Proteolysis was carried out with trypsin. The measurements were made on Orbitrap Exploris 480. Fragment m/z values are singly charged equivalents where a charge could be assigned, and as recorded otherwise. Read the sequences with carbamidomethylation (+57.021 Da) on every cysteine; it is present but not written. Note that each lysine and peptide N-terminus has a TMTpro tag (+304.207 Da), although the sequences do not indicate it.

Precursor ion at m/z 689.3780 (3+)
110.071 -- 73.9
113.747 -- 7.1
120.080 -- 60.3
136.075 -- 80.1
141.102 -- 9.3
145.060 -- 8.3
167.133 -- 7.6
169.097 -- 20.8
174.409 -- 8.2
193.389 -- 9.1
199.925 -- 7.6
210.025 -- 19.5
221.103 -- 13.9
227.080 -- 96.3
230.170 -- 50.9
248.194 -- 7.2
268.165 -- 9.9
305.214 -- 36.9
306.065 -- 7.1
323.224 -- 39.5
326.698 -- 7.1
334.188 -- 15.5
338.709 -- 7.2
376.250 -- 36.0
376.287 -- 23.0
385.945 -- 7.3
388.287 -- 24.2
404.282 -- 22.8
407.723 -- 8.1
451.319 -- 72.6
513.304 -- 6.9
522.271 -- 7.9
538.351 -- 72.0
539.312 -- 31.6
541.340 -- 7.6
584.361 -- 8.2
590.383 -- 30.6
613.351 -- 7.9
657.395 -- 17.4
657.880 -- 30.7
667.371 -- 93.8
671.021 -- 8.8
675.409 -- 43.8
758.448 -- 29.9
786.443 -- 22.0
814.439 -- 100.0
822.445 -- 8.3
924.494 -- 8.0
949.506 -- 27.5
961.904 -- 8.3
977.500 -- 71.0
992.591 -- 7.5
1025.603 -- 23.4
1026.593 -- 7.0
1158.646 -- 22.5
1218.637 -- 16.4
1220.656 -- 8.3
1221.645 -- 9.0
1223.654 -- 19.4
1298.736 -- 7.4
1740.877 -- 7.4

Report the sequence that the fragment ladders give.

The neutral mass of the precursor (m/z 689.3780, 3+) is 2065.112 Da.

y ions: C-terminus first, starting mass water plus a proton (19.018):
y1 451.319: +432.301 = K(+304.21)
y2 538.351: +87.032 = S
y3 675.409: +137.058 = H
y4 822.445: +147.036 = M(+15.99)
From the last y ion up to MH+: 1243.67 = residues not identified by this step

b ladder, read from the N-terminal end, beginning with a proton (1.007):
b1 376.250: +375.243 = A with the terminal +304.21
b2 539.312: +163.062 = Y
b3 667.371: +128.059 = Q
b4 814.439: +147.068 = F
b5 977.500: +163.061 = Y

Joining the ladders at b 977.500 and y 822.445: 267.18 = residues not identified by this step

Putting the steps together: AYQFY[267.18 Da]M(+15.99)HSK. This is not a full sequence.

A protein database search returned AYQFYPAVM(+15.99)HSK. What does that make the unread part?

267.18 = PAV (calculated 267.158)
Calculated mass 2065.095 Da; observed 2065.112 Da.

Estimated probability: 90%
Assigned peaks: immonium H at 110.071, immonium F at 120.080, immonium Y at 136.075, internal PA-CO at 141.102, internal PA at 169.097, internal PAV at 268.165, whole tag at 305.214, b1 at 376.250, y1 at 451.319, y2 at 538.351, b2 at 539.312, y3-H2O at 657.395, b3 at 667.371, y3 at 675.409, y4-CH4SO at 758.448, a4 at 786.443, b4 at 814.439, y4 at 822.445, a5 at 949.506, b5 at 977.500, y7-CH4SO at 1025.603